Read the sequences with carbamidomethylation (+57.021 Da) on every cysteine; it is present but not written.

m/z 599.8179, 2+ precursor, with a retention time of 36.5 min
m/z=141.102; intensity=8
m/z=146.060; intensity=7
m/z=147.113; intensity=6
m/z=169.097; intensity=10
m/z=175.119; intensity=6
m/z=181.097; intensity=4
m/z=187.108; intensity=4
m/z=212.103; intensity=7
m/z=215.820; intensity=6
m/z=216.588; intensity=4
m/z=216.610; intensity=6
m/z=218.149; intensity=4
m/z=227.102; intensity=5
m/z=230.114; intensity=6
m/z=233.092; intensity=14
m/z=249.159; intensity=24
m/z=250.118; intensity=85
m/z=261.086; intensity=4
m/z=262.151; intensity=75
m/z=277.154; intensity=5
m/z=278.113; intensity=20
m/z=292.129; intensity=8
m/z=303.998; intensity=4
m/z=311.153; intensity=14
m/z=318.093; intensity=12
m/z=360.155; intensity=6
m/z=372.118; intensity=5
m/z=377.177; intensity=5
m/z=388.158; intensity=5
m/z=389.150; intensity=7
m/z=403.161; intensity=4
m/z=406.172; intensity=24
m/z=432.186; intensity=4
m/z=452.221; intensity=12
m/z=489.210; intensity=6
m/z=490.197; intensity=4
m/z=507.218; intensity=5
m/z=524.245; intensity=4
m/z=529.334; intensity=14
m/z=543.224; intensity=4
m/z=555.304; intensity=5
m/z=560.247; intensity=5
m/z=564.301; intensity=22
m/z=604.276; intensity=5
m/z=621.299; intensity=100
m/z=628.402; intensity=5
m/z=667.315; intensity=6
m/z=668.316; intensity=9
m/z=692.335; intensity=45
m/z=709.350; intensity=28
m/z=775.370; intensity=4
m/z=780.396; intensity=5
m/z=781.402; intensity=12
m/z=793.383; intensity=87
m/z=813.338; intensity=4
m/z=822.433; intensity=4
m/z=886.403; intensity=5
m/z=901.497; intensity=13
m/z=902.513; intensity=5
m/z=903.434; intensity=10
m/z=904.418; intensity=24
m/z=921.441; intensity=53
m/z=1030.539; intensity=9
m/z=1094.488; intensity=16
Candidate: APEGTDVPLTAK
Confidence: strong
Other contenders: n/a
Intensity explained: 10%
Bond coverage: 7 of 11
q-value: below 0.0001
Organism: Bos taurus
Measured neutral mass: 1197.621 Da
Fragment annotation: 141.102 -> a2+, 147.113 -> y1+, 169.097 -> b2+, 218.149 -> y2+, 529.334 -> y5+, 564.301 -> y11++, 628.402 -> y6+, 901.497 -> y9+, 1030.539 -> y10+
Probably co-isolated: NYQTAPFDSR, charge 2, m/z 599.78; its peaks: 175.119 -> y1+, 262.151 -> y2+, 278.113 -> b2+, 377.177 -> y3+, 406.172 -> b3+, 507.218 -> b4+, 524.245 -> y4+, 621.299 -> y5+, 692.335 -> y6+, 793.383 -> y7+, 921.441 -> y8+

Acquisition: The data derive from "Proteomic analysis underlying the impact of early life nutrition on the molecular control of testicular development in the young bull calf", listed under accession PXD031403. Species of origin: Bos taurus. Experimental condition: material: testes parenchyma. Digestion enzyme: trypsin. Instrument = Q Exactive; fragmentation = HCD.